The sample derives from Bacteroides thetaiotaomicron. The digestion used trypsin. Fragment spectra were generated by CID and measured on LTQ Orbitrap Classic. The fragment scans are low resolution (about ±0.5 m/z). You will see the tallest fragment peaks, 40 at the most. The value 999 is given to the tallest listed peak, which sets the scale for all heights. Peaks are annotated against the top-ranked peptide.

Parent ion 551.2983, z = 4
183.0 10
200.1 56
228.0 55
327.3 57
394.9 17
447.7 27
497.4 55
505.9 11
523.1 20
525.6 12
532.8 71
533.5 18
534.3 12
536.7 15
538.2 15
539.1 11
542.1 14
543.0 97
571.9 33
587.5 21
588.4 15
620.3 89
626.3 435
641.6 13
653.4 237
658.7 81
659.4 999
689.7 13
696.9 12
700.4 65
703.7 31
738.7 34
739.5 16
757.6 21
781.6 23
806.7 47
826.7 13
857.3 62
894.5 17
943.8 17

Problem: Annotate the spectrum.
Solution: 806.7 [y14++]; 857.3 [y15++ +T]; 571.9 [y15+++]; 626.3 [y16+++ +Y]; 659.4 [y17+++ +V]; 228.0 [b2 +NL]; 327.3 [b3 +V]; 620.3 [y16-H2O+++]; 653.4 [y17-H2O+++]; 200.1 [a2]

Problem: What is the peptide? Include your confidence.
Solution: NLVYTPHIYVVDLDIDGKK, very high, 98%

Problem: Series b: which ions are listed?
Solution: b2 and b3.